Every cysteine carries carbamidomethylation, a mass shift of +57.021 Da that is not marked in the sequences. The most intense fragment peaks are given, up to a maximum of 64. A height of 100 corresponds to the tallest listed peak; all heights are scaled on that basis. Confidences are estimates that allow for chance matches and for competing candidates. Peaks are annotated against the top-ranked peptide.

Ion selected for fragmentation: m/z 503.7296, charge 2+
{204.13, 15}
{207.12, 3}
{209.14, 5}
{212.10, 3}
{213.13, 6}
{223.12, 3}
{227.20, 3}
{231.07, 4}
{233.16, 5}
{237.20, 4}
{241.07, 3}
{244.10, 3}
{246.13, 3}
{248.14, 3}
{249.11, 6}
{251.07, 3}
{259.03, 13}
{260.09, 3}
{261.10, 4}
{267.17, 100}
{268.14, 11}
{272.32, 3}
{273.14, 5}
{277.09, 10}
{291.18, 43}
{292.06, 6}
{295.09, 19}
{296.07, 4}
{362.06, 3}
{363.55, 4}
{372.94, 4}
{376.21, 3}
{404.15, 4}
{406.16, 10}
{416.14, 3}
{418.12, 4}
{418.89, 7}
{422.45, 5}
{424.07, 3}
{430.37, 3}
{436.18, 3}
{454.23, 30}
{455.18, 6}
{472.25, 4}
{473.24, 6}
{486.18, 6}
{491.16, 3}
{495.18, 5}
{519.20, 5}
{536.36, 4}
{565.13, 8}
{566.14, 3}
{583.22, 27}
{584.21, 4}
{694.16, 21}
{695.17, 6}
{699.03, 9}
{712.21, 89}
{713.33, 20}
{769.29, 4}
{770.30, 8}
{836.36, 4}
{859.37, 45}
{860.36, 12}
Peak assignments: y2 at 204.13, a2 at 267.17, y3-H2O at 273.14, b2-H2O at 277.09, y3 at 291.18, b2 at 295.09, b3-H2O at 406.16, y4-H2O at 436.18, y4 at 454.23, y4 13C at 455.18, y5 at 583.22, y5 13C at 584.21, y6 at 712.21, y6 13C at 713.33, y7 at 859.37, b7 at 860.36
Match: FFEEYSGK, secure
Mods: none
Intensity explained: 65%
Backbone bonds with an ion: 7 of 7
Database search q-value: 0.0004
Source protein: Uncharacterized protein YobJ (yobJ, O34774)
Location: 76-83
Species: Bacillus subtilis
Neutral mass: 1005.445 Da
Stretches of unproven order: none

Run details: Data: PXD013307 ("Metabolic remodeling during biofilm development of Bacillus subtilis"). Organism of origin: Bacillus subtilis subsp. subtilis NCIB 3610 = ATCC 6051 = DSM 10. Sample details: strain: NCIB 3610; material: pellicle biofilm cells; time: 28 h. Digested with trypsin. Dissociation method: HCD. Low-resolution MS/MS; allow 0.5 m/z on fragment masses.